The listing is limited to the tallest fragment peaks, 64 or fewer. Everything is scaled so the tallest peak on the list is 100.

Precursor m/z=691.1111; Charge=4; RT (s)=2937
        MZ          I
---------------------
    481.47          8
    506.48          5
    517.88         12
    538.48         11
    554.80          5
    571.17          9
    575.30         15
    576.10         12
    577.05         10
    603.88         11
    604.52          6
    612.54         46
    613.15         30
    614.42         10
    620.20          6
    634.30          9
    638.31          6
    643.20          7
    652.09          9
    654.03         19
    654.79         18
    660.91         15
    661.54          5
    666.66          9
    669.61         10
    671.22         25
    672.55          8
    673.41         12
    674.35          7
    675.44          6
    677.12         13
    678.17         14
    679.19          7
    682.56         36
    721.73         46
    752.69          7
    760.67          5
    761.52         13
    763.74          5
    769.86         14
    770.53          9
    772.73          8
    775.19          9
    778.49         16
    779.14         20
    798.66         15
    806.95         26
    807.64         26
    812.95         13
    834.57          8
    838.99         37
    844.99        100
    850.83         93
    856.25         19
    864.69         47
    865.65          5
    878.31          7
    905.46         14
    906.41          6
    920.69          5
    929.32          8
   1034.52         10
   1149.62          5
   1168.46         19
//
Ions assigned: 506.48 (y9²⁺), 517.88 (b9²⁺), 538.48 (y15³⁺), 575.30 (b10²⁺), 603.88 (b11²⁺), 612.54 (y11²⁺), 660.91 (b12²⁺), 671.22 (y6), 721.73 (y13²⁺), 775.19 (y21³⁺), 778.49 (y14²⁺), 806.95 (y15²⁺), 812.95 (y22³⁺), 834.57 (b7), 850.83 (y23³⁺), 864.69 (y16²⁺), 905.46 (b8), 906.41 (b8+i), 1034.52 (b9), 1149.62 (b10)
Leading candidate: LVILHEEAEDGNAM(+15.99)PDLARPVQTVK
Assignment confidence: very strong, 99%
Modified residues: oxidation on M14; Elemental formula: C119H197N33O40S; Monoisotopic mass: 2760.4116 Da; Matched intensity: 41%; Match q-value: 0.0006; Precursor neutral mass: 2760.415 Da

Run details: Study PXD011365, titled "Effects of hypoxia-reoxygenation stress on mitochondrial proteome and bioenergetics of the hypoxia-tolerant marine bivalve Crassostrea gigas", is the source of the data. The biological source of the sample is Magallana gigas. enzyme=trypsin. The experiment used CID for fragmentation. Expect fragment mass errors of up to 0.5 m/z.